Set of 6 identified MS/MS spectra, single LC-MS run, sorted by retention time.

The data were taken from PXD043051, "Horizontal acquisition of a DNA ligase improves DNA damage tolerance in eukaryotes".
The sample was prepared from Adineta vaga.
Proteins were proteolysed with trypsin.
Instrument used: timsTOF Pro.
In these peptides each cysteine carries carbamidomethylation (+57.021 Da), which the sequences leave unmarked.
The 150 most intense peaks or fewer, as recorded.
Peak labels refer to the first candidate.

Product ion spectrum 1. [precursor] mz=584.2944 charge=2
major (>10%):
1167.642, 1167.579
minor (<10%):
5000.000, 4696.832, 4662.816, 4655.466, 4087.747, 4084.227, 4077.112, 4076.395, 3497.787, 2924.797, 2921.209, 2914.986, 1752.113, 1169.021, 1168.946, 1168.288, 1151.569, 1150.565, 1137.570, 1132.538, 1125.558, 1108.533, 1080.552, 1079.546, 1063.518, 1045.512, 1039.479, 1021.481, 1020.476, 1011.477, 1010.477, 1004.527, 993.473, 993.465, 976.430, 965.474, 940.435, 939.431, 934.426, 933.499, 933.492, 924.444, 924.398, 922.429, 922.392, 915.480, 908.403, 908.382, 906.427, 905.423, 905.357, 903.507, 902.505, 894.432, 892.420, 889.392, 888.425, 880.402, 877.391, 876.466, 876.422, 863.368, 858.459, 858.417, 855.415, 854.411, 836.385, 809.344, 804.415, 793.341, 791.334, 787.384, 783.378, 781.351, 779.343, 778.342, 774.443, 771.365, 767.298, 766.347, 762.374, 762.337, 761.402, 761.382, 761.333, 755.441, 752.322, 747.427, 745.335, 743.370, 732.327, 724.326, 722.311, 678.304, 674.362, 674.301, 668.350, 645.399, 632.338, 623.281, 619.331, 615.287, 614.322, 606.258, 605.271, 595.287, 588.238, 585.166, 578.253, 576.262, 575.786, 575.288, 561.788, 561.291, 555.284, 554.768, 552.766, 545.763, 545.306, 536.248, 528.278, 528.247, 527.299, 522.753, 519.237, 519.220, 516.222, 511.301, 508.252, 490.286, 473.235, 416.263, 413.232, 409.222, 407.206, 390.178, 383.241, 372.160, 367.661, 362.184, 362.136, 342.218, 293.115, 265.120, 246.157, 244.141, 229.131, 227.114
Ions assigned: 227.114 [b2-NH3], 229.131 [y2-NH3], 244.141 [b2], 246.157 [y2], 342.218 [y3-NH3], 367.661 [b6-H2O++], 390.178 [b3-NH3], 407.206 [b3], 416.263 [y4], 508.252 [a4], 519.220 [b4-NH3], 527.299 [y5-H2O], 528.278 [y5-NH3], 536.248 [b4], 545.306 [y5], 575.288 [parent-H2O++], 575.786 [parent-H2O++ iso1], 595.287 [a5], 605.271 [b5-H2O], 606.258 [b5-NH3], 614.322 [y6-H2O], 623.281 [b5], 632.338 [y6], 724.326 [a6], 743.370 [y7-H2O], 752.322 [b6], 761.382 [y7], 781.351 [a7], 791.334 [b7-H2O], 809.344 [b7], 894.432 [a8], 906.427 [y8-H2O], 922.429 [b8], 924.444 [y8], 965.474 [a9], 993.465 [b9], 1063.518 [y9-NH3], 1167.579 [parent]
Possible identities:
- SRYESEGLAR - very likely
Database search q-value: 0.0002

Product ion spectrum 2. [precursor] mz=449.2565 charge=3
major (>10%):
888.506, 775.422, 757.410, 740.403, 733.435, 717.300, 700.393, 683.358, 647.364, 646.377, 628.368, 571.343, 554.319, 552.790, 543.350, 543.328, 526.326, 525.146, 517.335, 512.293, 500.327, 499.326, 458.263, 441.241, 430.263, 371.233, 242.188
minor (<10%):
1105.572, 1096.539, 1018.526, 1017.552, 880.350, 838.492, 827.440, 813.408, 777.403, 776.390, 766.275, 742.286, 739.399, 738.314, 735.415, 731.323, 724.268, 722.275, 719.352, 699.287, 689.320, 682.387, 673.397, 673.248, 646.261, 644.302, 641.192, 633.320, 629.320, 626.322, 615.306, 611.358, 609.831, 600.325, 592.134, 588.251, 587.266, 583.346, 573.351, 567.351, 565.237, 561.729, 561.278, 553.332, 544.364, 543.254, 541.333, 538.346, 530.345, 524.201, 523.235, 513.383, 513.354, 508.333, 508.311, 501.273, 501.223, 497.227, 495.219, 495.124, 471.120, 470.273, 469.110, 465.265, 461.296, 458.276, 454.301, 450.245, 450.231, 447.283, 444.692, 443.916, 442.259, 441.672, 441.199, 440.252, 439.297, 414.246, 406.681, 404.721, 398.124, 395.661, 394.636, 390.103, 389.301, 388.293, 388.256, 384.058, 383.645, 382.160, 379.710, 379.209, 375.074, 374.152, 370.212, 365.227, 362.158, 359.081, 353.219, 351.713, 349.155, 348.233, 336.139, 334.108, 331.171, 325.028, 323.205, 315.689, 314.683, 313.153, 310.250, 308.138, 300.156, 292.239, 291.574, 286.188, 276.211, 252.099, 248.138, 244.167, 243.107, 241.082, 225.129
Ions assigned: 242.188 [b2], 314.683 [y5-H2O++], 353.219 [int(ELK-H2O)], 371.233 [int(ELK)], 379.209 [y6-H2O++], 379.710 [y6-H2O++ iso1], 388.293 [y3], 440.252 [b4-H2O], 441.241 [b4-NH3], 458.263 [b4], 499.326 [y4-H2O], 501.223 [int(ELEE)], 517.335 [y4], 543.350 [a5], 552.790 [y9++], 553.332 [b5-H2O], 554.319 [b5-NH3], 571.343 [b5], 600.325 [b10++], 628.368 [y5-H2O], 646.377 [y5], 682.387 [b6-H2O], 683.358 [b6-NH3], 700.393 [b6], 757.410 [y6-H2O], 775.422 [y6], 888.506 [y7], 1017.552 [y8]
Possible identities:
- KISELEEELKK - near certain
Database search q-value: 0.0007

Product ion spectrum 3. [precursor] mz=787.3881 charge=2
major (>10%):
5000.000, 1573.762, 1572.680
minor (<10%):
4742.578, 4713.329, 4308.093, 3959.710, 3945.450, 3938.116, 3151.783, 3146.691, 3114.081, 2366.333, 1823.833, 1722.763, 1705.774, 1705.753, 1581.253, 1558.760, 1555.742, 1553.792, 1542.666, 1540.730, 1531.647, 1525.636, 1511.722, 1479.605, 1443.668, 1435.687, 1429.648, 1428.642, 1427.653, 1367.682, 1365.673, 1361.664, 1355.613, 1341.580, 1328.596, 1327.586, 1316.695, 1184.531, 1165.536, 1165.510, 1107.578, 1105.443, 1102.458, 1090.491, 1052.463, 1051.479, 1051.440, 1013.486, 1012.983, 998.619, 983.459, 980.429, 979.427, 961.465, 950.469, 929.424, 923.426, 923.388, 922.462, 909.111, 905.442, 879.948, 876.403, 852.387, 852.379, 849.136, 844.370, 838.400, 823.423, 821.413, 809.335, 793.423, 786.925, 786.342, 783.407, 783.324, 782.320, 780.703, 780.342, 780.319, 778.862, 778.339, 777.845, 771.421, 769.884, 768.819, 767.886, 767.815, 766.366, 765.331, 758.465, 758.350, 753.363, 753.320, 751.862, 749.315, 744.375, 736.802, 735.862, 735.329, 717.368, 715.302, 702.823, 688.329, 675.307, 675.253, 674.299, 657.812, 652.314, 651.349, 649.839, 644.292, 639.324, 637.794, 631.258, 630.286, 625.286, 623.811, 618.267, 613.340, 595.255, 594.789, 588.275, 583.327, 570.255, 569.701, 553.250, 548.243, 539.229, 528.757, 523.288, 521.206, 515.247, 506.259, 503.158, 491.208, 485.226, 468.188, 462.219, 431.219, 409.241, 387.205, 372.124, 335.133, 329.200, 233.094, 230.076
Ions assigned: 409.241 [y3], 462.219 [b10++], 468.188 [b5], 506.259 [y4-NH3], 521.206 [b6-H2O], 523.288 [y4], 539.229 [b6], 651.349 [y5], 652.314 [b7], 778.862 [parent-NH3++], 793.423 [y7], 852.379 [b9], 905.442 [y8-NH3], 922.462 [y8], 923.426 [b10], 1051.479 [b11], 1165.510 [b12], 1328.596 [b13], 1365.673 [y13], 1427.653 [b14], 1573.762 [parent]
Possible identities:
- HAGSDALEAAQNYVK - very likely
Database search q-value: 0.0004

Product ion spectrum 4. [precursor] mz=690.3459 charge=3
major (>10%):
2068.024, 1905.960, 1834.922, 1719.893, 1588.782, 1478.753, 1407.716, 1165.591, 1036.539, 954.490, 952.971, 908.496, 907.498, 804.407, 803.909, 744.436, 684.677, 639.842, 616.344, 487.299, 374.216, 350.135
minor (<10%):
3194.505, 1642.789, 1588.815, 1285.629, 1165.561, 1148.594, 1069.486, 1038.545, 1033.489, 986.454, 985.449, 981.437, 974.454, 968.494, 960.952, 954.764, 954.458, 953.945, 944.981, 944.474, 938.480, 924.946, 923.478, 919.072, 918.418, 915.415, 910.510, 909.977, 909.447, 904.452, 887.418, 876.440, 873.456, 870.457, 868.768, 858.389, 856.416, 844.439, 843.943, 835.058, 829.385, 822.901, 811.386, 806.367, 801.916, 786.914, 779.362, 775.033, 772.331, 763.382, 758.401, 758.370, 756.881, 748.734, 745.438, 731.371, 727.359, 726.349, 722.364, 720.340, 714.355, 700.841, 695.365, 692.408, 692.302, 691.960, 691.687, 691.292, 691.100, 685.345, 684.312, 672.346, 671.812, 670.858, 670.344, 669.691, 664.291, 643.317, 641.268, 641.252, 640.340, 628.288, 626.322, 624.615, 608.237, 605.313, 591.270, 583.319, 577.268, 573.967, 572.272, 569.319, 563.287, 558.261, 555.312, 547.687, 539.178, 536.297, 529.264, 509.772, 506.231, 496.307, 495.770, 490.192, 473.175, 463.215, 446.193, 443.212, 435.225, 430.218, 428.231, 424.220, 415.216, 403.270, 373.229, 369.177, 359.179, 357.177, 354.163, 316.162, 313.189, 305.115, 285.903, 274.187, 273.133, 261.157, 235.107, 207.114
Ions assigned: 207.114 [a2], 235.107 [b2], 313.189 [int(LQA)], 350.135 [b3], 357.177 [int(DLQ)], 374.216 [y4], 435.225 [a4], 443.212 [int(AEIE)], 463.215 [b4], 487.299 [y5], 509.772 [y9-H2O++], 563.287 [a5], 573.967 [y15+++], 591.270 [b5], 616.344 [y6], 639.842 [y11++], 640.340 [y11++ iso1], 684.677 [parent-NH3+++], 695.365 [y12-H2O++], 731.371 [y13-NH3++], 744.436 [y7], 745.438 [y7 iso1], 803.909 [y14++], 804.407 [y14++ iso1], 887.418 [b8-NH3], 904.452 [b8], 907.498 [y8], 908.496 [y8 iso1], 909.447 [y16-NH3++], 944.474 [y17-H2O++], 944.981 [y17-NH3++], 1033.489 [b9], 1036.539 [y9], 1165.591 [y10], 1407.716 [y12], 1478.753 [y13], 1588.782 [y14-H2O], 1719.893 [y15], 1834.922 [y16], 1905.960 [y17]
Possible identities:
- YADLQAEIEEYKELAAGR - near certain
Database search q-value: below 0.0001

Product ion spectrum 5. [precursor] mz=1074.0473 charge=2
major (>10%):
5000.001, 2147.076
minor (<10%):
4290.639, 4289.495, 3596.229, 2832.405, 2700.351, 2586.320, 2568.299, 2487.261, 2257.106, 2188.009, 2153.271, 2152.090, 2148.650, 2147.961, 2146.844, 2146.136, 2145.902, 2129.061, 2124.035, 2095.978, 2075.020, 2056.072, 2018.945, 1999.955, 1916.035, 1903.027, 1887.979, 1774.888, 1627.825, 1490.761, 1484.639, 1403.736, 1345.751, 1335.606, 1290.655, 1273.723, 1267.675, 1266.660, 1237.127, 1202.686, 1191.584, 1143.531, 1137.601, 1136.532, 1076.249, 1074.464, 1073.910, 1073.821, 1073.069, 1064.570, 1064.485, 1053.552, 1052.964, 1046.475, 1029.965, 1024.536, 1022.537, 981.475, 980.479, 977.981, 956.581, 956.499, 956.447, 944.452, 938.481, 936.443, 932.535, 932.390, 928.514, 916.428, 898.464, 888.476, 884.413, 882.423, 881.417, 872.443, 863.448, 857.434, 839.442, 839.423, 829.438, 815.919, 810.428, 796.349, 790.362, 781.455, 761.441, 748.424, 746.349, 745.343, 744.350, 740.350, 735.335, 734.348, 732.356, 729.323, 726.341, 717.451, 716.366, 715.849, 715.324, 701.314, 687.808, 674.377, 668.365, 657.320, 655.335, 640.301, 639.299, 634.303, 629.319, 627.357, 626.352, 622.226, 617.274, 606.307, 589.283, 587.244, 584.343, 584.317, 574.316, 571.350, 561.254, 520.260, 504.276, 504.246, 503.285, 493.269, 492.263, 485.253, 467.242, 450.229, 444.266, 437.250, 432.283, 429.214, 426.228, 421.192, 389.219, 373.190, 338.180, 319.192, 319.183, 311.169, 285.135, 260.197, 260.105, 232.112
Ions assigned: 232.112 [a2], 260.105 [b2], 260.197 [y2], 373.190 [b3], 492.263 [a4], 493.269 [a4 iso1], 503.285 [y5], 520.260 [b4], 574.316 [y6], 629.319 [a5], 657.320 [b5], 726.341 [b6-H2O], 734.348 [y7], 744.350 [b6], 829.438 [a7], 839.423 [b7-H2O], 857.434 [b7], 881.417 [y8], 882.423 [y8 iso1], 944.452 [b17++], 956.499 [b8], 980.479 [y9], 981.475 [y9 iso1], 1053.552 [b9], 1191.584 [y11], 1266.660 [b11], 1290.655 [y12], 1403.736 [y13], 1490.761 [y14], 1627.825 [y15], 1774.888 [y16], 1887.979 [y17], 2147.076 [parent]
Possible identities:
- CVLFHSLVPNVFCAGADLK - very likely
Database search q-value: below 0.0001

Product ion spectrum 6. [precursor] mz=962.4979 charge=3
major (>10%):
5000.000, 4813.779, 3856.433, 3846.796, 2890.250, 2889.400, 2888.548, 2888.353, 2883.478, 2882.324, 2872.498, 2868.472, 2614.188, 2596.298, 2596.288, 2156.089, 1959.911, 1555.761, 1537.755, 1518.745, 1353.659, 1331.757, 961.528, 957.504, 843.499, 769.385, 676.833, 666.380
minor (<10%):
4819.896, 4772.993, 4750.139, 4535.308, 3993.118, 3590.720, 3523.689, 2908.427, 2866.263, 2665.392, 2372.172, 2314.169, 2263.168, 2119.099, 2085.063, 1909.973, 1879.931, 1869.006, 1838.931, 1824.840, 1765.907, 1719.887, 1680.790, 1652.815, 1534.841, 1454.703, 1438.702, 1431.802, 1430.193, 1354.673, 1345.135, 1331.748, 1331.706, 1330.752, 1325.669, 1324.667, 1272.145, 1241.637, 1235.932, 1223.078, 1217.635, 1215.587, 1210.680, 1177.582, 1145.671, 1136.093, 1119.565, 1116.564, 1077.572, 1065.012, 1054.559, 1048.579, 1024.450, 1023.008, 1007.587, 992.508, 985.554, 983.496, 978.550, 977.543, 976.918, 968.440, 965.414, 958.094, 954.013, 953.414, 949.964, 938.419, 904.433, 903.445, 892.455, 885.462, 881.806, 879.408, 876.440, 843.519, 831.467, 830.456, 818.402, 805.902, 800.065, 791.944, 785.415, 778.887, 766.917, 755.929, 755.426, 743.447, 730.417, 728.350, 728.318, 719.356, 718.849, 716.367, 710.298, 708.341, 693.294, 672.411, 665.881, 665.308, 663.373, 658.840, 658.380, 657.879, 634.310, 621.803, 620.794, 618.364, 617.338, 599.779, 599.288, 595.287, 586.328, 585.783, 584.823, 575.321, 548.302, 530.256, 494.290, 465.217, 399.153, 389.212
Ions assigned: 530.256 [b10-H2O++], 617.338 [y5], 620.794 [b11++], 665.881 [y11++], 718.849 [b13-H2O++], 719.356 [b13-H2O++ iso1], 728.350 [b7-H2O], 730.417 [y6], 766.917 [y13++], 769.385 [b14-H2O++], 843.499 [y7], 1325.669 [a12], 1330.752 [y11], 1331.748 [y11 iso1], 1353.659 [b12], 1354.673 [b12 iso1], 1431.802 [y12], 1454.703 [b13], 1537.755 [b14-H2O], 1555.761 [b14], 1652.815 [b15], 1765.907 [b16], 1879.931 [b17], 2156.089 [b19]
Possible identities:
- IDGHVHSSFPYITTPLNYIIPEMLK - very likely
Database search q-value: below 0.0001
Probably mixed in: LANVNKDDIALWEINEAFSAVALANGK [z=3] - 672.411 [y7], 743.447 [y8], 977.543 [y10], 1048.579 [y11], 1054.559 [b10], 1719.887 [y16], 1838.931 [b16], 1909.973 [b17], 2314.169 [b21]